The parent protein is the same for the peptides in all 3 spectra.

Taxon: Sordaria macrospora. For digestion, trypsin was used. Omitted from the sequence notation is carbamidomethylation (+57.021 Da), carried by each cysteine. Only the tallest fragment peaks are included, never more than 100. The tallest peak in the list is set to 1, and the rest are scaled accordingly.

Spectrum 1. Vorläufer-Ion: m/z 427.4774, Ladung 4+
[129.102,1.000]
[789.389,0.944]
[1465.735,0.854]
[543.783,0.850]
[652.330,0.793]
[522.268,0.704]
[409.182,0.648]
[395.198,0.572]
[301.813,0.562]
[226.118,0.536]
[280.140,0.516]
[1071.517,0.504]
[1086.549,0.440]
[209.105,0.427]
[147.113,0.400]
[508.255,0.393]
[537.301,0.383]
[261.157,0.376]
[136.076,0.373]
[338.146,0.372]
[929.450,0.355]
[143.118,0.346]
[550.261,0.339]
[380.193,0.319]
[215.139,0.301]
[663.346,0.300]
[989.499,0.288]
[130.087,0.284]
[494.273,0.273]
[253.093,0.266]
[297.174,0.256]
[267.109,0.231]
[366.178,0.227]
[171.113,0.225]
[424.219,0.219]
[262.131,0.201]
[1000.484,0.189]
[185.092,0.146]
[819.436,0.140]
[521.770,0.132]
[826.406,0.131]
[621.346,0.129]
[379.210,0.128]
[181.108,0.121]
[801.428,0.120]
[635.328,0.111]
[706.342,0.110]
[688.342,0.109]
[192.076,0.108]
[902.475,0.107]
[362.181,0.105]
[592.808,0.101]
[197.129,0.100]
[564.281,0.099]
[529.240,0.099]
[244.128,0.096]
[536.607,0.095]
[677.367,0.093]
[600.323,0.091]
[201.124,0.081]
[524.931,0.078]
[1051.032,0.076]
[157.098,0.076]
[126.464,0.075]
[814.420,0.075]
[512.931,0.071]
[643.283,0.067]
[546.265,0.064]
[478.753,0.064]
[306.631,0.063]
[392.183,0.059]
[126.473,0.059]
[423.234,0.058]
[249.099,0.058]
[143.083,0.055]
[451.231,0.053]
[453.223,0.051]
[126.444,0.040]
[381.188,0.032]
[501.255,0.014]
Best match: VAAHEIPSIHDLYNK
Match probability: 99%
Matched peaks:
  129.102 y1-H2O
  130.087 y1-NH3
  136.076 Y immonium
  143.083 int AA
  143.118 a2
  147.113 y1
  157.098 int PS-CO
  171.113 b2
  181.108 int AH-CO
  185.092 int PS
  201.124 int SI
  209.105 int AH
  244.128 y2-NH3
  249.099 int HE-H2O
  253.093 int HD
  261.157 y2
  267.109 int HE
  280.140 int AAH
  338.146 int AHE
  362.181 int HEI-H2O
  366.178 int IHD
  379.210 b4
  380.193 int HEI
  392.183 int DLY
  395.198 y6++
  409.182 int AAHE
  424.219 y3
  451.231 int AHEI
  508.255 b5
  512.931 y13+++
  529.240 int HDLY
  536.607 y14+++
  537.301 y4
  543.783 y9++
  550.261 int PSIHD
  600.323 y10++
  621.346 b6
  652.330 y5
  663.346 int PSIHDL
  789.389 y6
  902.475 y7
  989.499 y8
  1086.549 y9
  1465.735 y12

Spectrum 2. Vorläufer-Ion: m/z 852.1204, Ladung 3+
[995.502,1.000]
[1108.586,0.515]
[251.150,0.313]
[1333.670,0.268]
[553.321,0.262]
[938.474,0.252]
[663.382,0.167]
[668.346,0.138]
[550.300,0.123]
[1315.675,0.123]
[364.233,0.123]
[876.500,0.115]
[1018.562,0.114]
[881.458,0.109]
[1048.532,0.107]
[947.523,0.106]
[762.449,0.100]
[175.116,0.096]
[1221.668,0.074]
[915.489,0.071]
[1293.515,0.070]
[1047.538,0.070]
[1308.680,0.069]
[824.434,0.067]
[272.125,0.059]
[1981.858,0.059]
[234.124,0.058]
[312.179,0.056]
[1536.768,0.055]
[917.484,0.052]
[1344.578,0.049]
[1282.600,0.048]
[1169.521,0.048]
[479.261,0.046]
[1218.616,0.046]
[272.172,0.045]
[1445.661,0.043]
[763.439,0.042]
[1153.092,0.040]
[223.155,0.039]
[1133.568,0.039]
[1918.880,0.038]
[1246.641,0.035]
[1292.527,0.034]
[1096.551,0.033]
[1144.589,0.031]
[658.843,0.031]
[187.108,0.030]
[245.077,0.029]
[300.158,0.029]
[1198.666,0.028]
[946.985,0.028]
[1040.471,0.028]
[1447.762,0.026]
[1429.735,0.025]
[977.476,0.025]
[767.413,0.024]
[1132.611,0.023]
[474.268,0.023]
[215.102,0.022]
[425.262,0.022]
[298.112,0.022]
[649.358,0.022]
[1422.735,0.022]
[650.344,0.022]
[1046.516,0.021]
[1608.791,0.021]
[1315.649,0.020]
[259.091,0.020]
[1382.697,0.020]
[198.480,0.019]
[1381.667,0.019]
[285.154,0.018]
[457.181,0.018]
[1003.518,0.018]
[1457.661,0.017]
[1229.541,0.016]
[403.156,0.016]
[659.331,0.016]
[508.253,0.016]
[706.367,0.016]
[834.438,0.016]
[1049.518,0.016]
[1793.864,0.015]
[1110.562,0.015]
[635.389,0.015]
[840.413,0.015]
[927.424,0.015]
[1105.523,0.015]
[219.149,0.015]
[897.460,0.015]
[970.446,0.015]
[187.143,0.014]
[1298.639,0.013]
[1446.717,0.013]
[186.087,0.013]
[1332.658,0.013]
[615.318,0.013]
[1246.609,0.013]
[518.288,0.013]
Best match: LHIDAIVNAANNSLLGGGGVDGAIHR
Match probability: 99%
Matched peaks:
  175.116 y1
  186.087 int NA
  187.108 int VD-CO
  215.102 int VD
  223.155 a2
  251.150 b2
  285.154 int VNA
  312.179 y2
  364.233 b3
  425.262 y3
  474.268 b9++
  479.261 b4
  550.300 b5
  553.321 y5
  615.318 b12-NH3++
  635.389 a6
  650.344 y6-H2O
  658.843 b13-NH3++
  663.382 b6
  668.346 y6
  762.449 b7
  767.413 y7
  824.434 y8
  876.500 b8
  881.458 y9
  938.474 y10
  947.523 b9
  977.476 y11-H2O
  995.502 y11
  1018.562 b10
  1108.586 y12
  1132.611 b11
  1221.668 y13
  1246.641 b12
  1308.680 y14
  1315.675 b13-H2O
  1333.670 b13
  1422.735 y15
  1429.735 b14-NH3
  1536.768 y16
Further peaks fit a co-eluting peptide: GDVSTIESGTYYLENVDDM(+15.99)FKR (3+, m/z 852.39): b3 272.125, y9 1169.521, y10 1282.600, y11 1445.661

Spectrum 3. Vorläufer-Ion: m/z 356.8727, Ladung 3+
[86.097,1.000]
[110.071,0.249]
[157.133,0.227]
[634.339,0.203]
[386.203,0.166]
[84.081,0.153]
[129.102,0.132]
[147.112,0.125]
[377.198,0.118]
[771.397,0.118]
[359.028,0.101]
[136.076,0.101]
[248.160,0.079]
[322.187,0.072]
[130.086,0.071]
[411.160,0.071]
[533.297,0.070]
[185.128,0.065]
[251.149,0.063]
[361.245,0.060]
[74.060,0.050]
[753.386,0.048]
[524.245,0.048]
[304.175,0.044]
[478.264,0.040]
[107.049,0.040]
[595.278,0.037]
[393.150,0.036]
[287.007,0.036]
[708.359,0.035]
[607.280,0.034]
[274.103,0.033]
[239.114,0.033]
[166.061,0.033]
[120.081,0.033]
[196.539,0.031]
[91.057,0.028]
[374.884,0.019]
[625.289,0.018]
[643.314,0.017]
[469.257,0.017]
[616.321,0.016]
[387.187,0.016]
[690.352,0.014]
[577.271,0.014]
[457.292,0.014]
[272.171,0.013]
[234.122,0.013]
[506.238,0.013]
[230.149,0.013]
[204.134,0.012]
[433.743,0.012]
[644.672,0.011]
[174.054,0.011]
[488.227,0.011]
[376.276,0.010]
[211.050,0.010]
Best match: IAIHTGDITK
Match probability: 99%
Matched peaks:
  74.060 y1++
  84.081 K-NH3 immonium
  86.097 L/I immonium
  110.071 H immonium
  129.102 y1-H2O
  130.086 y1-NH3
  147.112 y1
  157.133 a2
  185.128 b2
  230.149 y2-H2O
  239.114 int HT
  248.160 y2
  251.149 int IH
  274.103 int TGD
  322.187 int AIH
  361.245 y3
  377.198 y7-H2O++
  386.203 y7++
  387.187 int TGDI
  411.160 int HTGD
  433.743 y8-H2O++
  469.257 y9-H2O++
  478.264 y9++
  533.297 y5
  634.339 y6
  690.352 b7-H2O
  753.386 y7-H2O
  771.397 y7

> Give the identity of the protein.
Macro domain-containing protein (SMACR_03037, A0A8S8ZV40).

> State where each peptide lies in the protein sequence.
VAAHEIPSIHDLYNK (41-55), IAIHTGDITK (94-103), LHIDAIVNAANNSLLGGGGVDGAIHR (104-129).

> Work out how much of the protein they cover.
51 of 276 amino acid residues (18%).